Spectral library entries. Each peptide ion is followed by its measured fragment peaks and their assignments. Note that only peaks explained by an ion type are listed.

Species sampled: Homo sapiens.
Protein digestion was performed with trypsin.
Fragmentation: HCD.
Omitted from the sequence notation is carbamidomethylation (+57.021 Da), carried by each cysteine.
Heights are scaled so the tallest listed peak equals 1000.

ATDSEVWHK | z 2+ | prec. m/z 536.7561
110.072 / 173 immonium H | 129.102 / 94 y1-H2O | 130.086 / 123 y1-NH3 | 145.097 / 908 a2 |
147.113 / 275 y1 | 155.082 / 255 b2-H2O | 173.092 / 717 b2 | 175.071 / 69 int DS-CO |
189.087 / 88 int TD-CO | 199.072 / 88 int TD-H2O | 203.065 / 53 int DS | 217.082 / 219 int TD |
266.162 / 161 y2-H2O | 270.109 / 284 b3-H2O | 284.172 / 528 y2 | 288.119 / 131 b3 |
314.099 / 59 int DSE-H2O | 324.147 / 132 int WH | 332.109 / 64 int DSE | 375.148 / 35 b4 |
393.200 / 102 y6²⁺ | 423.214 / 54 int VWH | 431.178 / 53 int DSEV | 441.713 / 57 y7-H2O²⁺ |
450.717 / 176 y7²⁺ | 470.252 / 378 y3 | 486.180 / 52 b5-H2O | 492.238 / 124 y8-H2O²⁺ |
501.241 / 350 y8²⁺ | 527.754 / 325 prec-H2O²⁺ | 569.321 / 283 y4 | 698.361 / 204 y5 |
767.393 / 104 y6-H2O | 785.395 / 605 y6 | 882.417 / 172 y7-H2O | 883.403 / 44 y7-NH3 |
900.424 / 1000 y7 | 1001.467 / 105 y8
Probability correct: 0.99

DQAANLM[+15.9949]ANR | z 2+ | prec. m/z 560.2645
101.072 / 130 immonium Q | 158.095 / 49 y1-NH3 | 175.119 / 356 y1 | 216.099 / 82 a2 |
226.083 / 147 b2-H2O | 227.067 / 178 b2-NH3 | 244.093 / 1000 b2 | 289.159 / 71 y2 |
297.121 / 58 b3-H2O | 298.105 / 59 b3-NH3 | 315.130 / 400 b3 | 360.199 / 281 y3 |
369.141 / 43 b4-NH3 | 443.236 / 112 y4-CH4SO | 483.181 / 40 b5-NH3 | 507.234 / 198 y4 |
556.325 / 75 y5-CH4SO | 620.318 / 203 y5 | 670.364 / 271 y6-CH4SO | 734.361 / 377 y6 |
741.402 / 341 y7-CH4SO | 788.368 / 55 y7-NH3 | 805.400 / 428 y7 | 812.438 / 515 y8-CH4SO |
876.438 / 619 y8
Probability correct: 0.99